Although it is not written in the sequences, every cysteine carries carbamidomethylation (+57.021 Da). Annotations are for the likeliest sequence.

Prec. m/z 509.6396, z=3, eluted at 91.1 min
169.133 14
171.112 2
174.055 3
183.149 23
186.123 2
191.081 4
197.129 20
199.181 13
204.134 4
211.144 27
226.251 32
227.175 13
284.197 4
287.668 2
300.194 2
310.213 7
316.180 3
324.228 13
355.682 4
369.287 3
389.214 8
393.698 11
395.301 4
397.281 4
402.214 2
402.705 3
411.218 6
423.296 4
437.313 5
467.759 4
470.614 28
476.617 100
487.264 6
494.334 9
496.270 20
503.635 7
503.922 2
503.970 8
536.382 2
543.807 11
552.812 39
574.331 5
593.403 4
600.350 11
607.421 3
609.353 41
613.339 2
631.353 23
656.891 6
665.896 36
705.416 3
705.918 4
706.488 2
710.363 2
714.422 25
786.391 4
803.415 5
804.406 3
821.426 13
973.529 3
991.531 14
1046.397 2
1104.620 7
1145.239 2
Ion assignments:
* 169.133 = a2
* 171.112 = int LG
* 183.149 = int PL-CO
* 186.123 = y2-H2O
* 197.129 = b2
* 199.181 = int LI-CO
* 204.134 = y2
* 211.144 = int PL
* 227.175 = int LI
* 284.197 = int ILG
* 287.668 = y6^2+
* 310.213 = b3
* 316.180 = y7^2+
* 324.228 = int PLI
* 389.214 = y4
* 395.301 = a4
* 397.281 = int LILG
* 402.705 = y8-NH3^2+
* 411.218 = y8^2+
* 423.296 = b4
* 437.313 = int PLIL
* 467.759 = y9^2+
* 476.617 = y14^3+
* 494.334 = int PLILG
* 496.270 = y10^2+
* 503.635 = p-H2O^3+
* 503.970 = p-NH3^3+
* 536.382 = b5
* 552.812 = y11^2+
* 574.331 = y6
* 593.403 = b6
* 607.421 = int PLILGI
* 609.353 = y12^2+
* 631.353 = y7
* 665.896 = y13^2+
* 706.488 = b7
* 714.422 = y14^2+
* 804.406 = y8-NH3
* 821.426 = y8
* 991.531 = y10
* 1104.620 = y11
Proposed sequence: VPLILGIW[Trp->Kynurenin]GGKGQGK - good, 90%
PTMs: oxidation to kynurenine on W8
Molecular formula: C71H119N19O18
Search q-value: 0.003
Neutral mass: 1525.897 Da
Order not fixed by the main ion series: G10-K11, G12-Q13, G14-K15

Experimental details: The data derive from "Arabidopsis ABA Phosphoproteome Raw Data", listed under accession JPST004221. Material from Arabidopsis thaliana was analysed. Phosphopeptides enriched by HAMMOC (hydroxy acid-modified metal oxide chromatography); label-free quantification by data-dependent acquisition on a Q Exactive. Proteolysis was carried out with trypsin. Data were collected with HCD fragmentation on Q Exactive.